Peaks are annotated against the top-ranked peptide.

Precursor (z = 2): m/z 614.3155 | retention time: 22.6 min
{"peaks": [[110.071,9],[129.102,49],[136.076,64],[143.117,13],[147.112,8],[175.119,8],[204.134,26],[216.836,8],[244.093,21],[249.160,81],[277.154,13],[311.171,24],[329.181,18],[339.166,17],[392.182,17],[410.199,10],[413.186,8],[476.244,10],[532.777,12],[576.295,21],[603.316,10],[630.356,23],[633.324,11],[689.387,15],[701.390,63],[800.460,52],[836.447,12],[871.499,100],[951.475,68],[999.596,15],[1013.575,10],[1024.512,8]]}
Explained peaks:
- 147.112: y1
- 204.134: y2
- 576.295: y5
- 689.387: y6
- 836.447: y7
- 951.475: y8
- 476.244: y8 2+
- 532.777: y9 2+
- 277.154: b2
- 392.182: b3
- 1024.512: b8
- 129.102: y1-H2O
- 249.160: a2
- 136.076: immonium Y
Top candidate: YIDFLKEDGK (0.99)
Modifications: none
Elemental formula: C57H86N12O18
Bond coverage: 7 of 9
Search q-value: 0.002
From protein: Indolepyruvate oxidoreductase subunit beta (CPZ25_002835, A0A4P9C4P7)
Location: 83-92

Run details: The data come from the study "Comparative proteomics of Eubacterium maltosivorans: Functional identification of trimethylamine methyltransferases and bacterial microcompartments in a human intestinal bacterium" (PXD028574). Derived from Eubacterium maltosivorans. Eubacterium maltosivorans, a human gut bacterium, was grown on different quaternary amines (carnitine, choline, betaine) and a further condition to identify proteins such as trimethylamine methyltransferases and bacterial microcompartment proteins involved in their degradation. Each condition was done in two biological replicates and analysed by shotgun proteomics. Sample conditions: material: cells; medium: basal medium with 2.5 g/L peptone and 2.5 g/L yeast extract; time: late exponential phase. The proteins were cleaved with trypsin. These are HCD spectra acquired on Orbitrap Exploris 480.